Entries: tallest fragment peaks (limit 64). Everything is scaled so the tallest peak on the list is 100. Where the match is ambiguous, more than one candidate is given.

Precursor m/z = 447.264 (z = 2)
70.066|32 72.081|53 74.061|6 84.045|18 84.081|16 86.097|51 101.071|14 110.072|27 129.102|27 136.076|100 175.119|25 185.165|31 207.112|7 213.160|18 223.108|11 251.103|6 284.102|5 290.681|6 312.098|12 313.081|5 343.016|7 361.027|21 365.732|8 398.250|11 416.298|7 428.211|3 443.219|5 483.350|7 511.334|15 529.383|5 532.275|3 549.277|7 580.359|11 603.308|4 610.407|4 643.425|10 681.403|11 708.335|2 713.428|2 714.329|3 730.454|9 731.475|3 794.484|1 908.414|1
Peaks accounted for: 136.076 is immonium Y, 86.097 is immonium L/I, 175.119 is y1, 84.081 is immonium K-NH3, 223.108 is a2, 643.425 is y5, 730.454 is y6, 365.732 is y6^2, 416.298 is y3, 251.103 is b2, 529.383 is y4, 713.428 is y6-NH3
Likeliest peptide: YSNLLKR (80%) or something unlisted (20%)
Observed mass: 892.513 Da

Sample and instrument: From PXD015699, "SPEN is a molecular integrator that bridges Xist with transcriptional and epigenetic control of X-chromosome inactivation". Sample species: Mus musculus. The sample: material: nuclear extract; extract: GFP-trap immunoprecipitate. Cleavage enzyme: trypsin. The measurements used Q Exactive HF-X as the mass spectrometer and HCD for fragmentation.